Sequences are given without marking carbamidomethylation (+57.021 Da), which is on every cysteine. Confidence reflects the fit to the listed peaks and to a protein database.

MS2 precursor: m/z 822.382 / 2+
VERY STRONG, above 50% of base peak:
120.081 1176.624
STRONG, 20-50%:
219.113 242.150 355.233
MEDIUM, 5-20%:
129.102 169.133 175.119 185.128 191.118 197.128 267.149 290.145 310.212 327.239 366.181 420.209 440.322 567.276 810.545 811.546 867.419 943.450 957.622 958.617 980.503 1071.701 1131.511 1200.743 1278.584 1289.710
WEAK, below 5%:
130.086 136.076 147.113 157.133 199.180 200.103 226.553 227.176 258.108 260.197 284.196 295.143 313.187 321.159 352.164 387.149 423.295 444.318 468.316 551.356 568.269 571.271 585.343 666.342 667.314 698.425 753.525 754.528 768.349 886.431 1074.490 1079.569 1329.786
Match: FAFFGMGGYVFGTDK
Confidence: almost certain, 99%
Modifications: none
Formula: C80H106N16O20S
Calculated monoisotopic mass: 1642.7490 Da
Matched intensity: 31%
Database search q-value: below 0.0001
From protein: Maltose-binding periplasmic protein (Ferpe_0984, H9UC51)
Cleavage: one end was not made by the enzyme
Stretches of unproven order: F1-A2, G8-Y9, G12-D14
Fragment matches:
y1 +K 147.113
y4 +GTD 420.209
y5 +F 567.276
y6 +V 666.342
y8 +GY 886.431
y9 +G 943.450
y10 +M 1074.490
y11 +G 1131.511
y12 +F 1278.584
b2 +FA 219.113
b3 +F 366.181
y1-H2O 129.102
y1-NH3 130.086
a2 191.118
int. FFG 352.164
imm(F) 120.081
imm(Y) 136.076

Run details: The origin of the sample is Fervidobacterium pennivorans DSM 9078. Conditions of this sample: strain: DSM 9078; genome: CP003260. Proteins were digested with trypsin. Spectra were acquired on Orbitrap Exploris 480.